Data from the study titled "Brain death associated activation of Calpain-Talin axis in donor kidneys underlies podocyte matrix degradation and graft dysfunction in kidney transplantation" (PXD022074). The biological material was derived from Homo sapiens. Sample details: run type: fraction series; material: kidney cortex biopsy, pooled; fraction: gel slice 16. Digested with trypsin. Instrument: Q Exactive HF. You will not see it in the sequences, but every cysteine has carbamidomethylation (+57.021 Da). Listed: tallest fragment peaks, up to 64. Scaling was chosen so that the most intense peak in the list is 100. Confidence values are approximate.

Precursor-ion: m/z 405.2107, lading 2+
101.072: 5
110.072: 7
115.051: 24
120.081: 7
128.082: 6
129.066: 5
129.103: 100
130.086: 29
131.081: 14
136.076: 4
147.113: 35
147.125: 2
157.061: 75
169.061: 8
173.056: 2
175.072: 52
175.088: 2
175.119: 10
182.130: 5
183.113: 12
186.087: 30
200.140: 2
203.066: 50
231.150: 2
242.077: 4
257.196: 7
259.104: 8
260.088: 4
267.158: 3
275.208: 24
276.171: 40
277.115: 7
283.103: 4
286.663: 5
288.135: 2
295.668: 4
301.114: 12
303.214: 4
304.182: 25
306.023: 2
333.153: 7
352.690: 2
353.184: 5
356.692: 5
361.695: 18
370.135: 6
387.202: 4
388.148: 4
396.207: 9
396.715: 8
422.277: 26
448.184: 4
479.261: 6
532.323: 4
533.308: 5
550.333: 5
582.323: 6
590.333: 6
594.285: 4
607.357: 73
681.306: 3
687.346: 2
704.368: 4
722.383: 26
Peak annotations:
129.103,y(1)-H2O
607.357,y(5)
175.072,a(2)
203.066,b(2)
276.171,int(FK)
147.113,y(1)
186.087,int(GQ)
130.086,y(1)-NH3
422.277,y(3)
722.383,y(6)
304.182,y(5)^2
275.208,y(2)
361.695,y(6)^2
301.114,int(DGQ)
396.207,p-H2O^2
257.196,y(2)-H2O
333.153,int(GQF)
120.081,imm(F)
590.333,y(5)-NH3
370.135,b(4)-H2O
353.184,y(6)-NH3^2
101.072,imm(Q)
533.308,y(4)-NH3
550.333,y(4)
295.668,y(5)-NH3^2
532.323,y(4)-H2O
388.148,b(4)
242.077,b(3)-H2O
448.184,int(DGQF)
704.368,y(6)-H2O
260.088,b(3)
267.158,y(4)-NH3^2
352.690,y(6)-H2O^2
173.056,int(DG)
Suggested sequence: SDGQFKK (99%)
Formula: C35H56N10O12; Error: -1.3 ppm; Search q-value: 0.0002; Order taken from the database: none